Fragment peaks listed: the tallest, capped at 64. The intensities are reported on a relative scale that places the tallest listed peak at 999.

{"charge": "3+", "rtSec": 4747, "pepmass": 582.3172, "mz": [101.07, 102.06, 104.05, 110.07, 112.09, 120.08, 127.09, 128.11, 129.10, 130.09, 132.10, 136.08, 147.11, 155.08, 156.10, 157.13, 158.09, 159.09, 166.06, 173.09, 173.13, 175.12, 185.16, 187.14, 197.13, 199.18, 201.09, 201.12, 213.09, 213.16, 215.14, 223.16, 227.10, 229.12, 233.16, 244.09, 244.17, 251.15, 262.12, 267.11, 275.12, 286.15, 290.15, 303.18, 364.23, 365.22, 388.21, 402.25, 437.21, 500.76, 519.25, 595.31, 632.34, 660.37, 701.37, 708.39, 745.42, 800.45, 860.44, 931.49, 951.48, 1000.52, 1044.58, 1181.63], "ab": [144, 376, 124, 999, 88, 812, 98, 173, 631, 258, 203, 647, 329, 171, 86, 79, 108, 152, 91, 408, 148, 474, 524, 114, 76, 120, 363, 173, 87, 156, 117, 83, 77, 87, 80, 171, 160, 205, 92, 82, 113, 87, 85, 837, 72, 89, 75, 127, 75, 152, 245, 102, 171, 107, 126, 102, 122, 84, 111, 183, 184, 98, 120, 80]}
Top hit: AEIIHHLADLLTDQR (prob. 99%)
Formula: C76H125N23O24 | Precursor mass error: +1.7 ppm | Matched intensity: 43% | Bond coverage: 10 of 14 | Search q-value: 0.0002 | Measured neutral mass: 1743.930 Da
Annotated peaks: Imm-H = 110.07 | y2 = 303.18 | y1 = 175.12 | a2 = 173.09 | Imm-E = 102.06 | b2 = 201.09 | y4 = 519.25 | y8 = 931.49 | y5 = 632.34 | b9^2 = 500.76 | Imm-Q = 101.07 | b6 = 701.37 | y6 = 745.42 | y9 = 1044.58 | y7 = 860.44 | y1-NH3 = 158.09 | b9 = 1000.52 | Imm-R-NH3 = 112.09 | y2-NH3 = 286.15 | y10 = 1181.63 | int. IHH = 388.21 | int. HLAD = 437.21 | int. IIH = 364.23

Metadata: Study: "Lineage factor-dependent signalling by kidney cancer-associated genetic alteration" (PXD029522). Species of origin: Homo sapiens. Recorded for this sample: material: cells; health: clear cell renal cell carcinoma; treatment: anti-HIF2A pull-down. Proteolysis: trypsin. Fragmentation by HCD; spectra measured on Q Exactive.